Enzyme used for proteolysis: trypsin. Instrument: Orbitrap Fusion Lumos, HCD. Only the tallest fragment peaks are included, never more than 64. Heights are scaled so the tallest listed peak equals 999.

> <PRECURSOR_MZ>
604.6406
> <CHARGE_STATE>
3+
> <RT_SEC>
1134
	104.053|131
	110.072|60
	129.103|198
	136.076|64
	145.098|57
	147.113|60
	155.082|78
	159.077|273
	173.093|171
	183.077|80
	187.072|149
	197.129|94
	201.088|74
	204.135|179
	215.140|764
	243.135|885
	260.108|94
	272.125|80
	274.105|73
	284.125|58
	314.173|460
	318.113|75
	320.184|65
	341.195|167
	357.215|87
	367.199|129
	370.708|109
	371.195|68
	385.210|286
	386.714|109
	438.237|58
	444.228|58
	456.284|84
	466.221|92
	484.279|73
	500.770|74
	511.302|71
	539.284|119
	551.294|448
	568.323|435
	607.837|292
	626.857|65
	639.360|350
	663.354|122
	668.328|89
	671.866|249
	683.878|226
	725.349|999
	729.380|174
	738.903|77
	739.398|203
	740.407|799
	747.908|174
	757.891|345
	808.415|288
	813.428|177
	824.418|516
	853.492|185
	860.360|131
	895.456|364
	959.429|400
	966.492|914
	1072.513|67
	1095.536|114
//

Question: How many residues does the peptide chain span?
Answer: 18 residues in total.

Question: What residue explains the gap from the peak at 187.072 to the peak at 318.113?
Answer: Taking the difference yields 131.041, in agreement with methionine (M), residue mass 131.040.

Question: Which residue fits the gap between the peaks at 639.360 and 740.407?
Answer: The residue matching the gap of 101.047 is threonine (T), residue mass 101.048.

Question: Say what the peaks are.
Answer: y1+ 147.113; y2+ 204.135; y3+ 341.195; y5+ 511.302; y6+ 568.323; y7+ 639.360; y7++ 320.184; y8+ 740.407; y8++ 370.708; y9+ 853.492; y13++ 626.857; y14++ 683.878; y15++ 747.908; y16++ 813.428; b2+ 187.072; b3+ 318.113; b8+ 860.360; b9+ 959.429; b10+ 1072.513; y1-H2O+ 129.103; y6-NH3+ 551.294; y15-H2O++ 738.903; y15-NH3++ 739.398; a2+ 159.077; internal-DKVI 456.284; imm(M) 104.053; imm(H) 110.072

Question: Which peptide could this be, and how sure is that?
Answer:
#1 DAMQNGDKVITAGGIHGK (0.99)

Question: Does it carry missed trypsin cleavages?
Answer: No cut occurred after K8, so the count is 1.

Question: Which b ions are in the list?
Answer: b2, b3, b8, b9 and b10.

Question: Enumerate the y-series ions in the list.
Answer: y1, y2, y3, y5, y6, y7, y8, y9, y13, y14, y15 and y16.